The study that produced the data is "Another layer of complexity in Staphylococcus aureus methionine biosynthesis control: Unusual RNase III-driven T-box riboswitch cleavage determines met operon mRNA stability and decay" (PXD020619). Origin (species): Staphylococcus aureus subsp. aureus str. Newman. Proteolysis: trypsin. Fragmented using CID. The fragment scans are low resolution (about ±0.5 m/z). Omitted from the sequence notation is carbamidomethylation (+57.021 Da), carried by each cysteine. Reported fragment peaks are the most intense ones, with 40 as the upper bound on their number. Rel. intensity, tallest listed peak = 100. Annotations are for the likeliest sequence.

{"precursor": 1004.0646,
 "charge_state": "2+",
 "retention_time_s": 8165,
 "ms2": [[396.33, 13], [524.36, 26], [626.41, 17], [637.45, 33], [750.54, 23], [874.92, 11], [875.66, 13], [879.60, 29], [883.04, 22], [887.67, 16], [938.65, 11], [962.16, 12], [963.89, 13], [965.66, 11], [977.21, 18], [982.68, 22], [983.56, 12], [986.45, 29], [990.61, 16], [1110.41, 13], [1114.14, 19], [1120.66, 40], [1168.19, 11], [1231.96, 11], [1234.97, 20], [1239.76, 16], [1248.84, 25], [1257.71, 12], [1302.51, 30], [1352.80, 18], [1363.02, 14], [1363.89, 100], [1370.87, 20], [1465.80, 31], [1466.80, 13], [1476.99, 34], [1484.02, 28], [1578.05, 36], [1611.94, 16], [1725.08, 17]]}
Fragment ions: [(396.33, "y3 +IQK[Label:13C(6)15N(2)]"), (524.36, "y4 +Q"), (637.45, "y5 +L"), (750.54, "y6 +L"), (879.60, "y7 +E"), (1120.66, "y9 +LQ"), (1248.84, "y10 +Q"), (1363.89, "y11 +D"), (1476.99, "y12 +I"), (1578.05, "y13 +T"), (887.67, "b8"), (1257.71, "b11 +LQE"), (1370.87, "b12 +L"), (1484.02, "b13 +L"), (1611.94, "b14 +Q"), (1725.08, "b15 +I"), (990.61, "y8-NH3"), (626.41, "b6-H2O"), (982.68, "b9-H2O"), (1239.76, "b11-H2O"), (1352.80, "b12-H2O"), (1465.80, "b13-H2O"), (983.56, "b9-H2O 13C"), (1466.80, "b13-H2O 13C")]
Suggested sequence: TNTLTIDQLQELLQIQK[Label:13C(6)15N(2)] (prob. 99%)
Modifications: a heavy SILAC label on K17; Formula: C81[13C]6H151N21[15N]2O30; Theoretical neutral mass: 2006.1139 Da; Error: +0.4 ppm; Matched intensity: 70%; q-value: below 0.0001; Protein's organism: Staphylococcus aureus; Order not fixed by the main ion series: T1-L4, L9-Q10, Q16-K17